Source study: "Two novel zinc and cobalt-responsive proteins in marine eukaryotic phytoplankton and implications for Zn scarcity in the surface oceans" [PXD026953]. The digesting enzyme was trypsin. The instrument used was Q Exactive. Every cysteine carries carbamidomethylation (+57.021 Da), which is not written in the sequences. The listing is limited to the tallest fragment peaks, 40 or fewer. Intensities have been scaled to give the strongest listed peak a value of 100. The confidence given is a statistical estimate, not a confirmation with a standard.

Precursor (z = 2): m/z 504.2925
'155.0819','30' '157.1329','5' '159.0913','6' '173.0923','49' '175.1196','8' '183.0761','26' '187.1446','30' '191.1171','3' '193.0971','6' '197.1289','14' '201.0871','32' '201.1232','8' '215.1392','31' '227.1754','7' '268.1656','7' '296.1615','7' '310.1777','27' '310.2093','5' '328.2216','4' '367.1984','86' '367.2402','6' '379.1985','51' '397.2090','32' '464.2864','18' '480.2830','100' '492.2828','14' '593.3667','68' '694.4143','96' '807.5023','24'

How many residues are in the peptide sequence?
Number of residues: 9.

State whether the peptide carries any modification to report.
None.

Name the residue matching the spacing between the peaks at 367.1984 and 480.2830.
Subtraction gives 113.0846, which matches the residue mass of leucine or isoleucine (L/I) (113.0841).

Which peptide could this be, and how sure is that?
- EALTILGYK (99%)

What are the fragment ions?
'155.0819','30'[?] '157.1329','5'[?] '159.0913','6'[?] '173.0923','49'[a2] '175.1196','8'[?] '183.0761','26'[b2-H2O] '187.1446','30'[internal-LT-CO] '191.1171','3'[?] '193.0971','6'[?] '197.1289','14'[internal-LT-H2O] '201.0871','32'[b2] '201.1232','8'[?] '215.1392','31'[internal-LT] '227.1754','7'[internal-IL] '268.1656','7'[?] '296.1615','7'[b3-H2O] '310.1777','27'[y2] '310.2093','5'[?] '328.2216','4'[internal-LTI] '367.1984','86'[y3] '367.2402','6'[?] '379.1985','51'[?] '397.2090','32'[b4-H2O] '464.2864','18'[?] '480.2830','100'[y4] '492.2828','14'[?] '593.3667','68'[y5] '694.4143','96'[y6] '807.5023','24'[y7]

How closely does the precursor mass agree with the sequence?
The theoretical value, m/z 504.2922, yields a relative error of +0.5 ppm.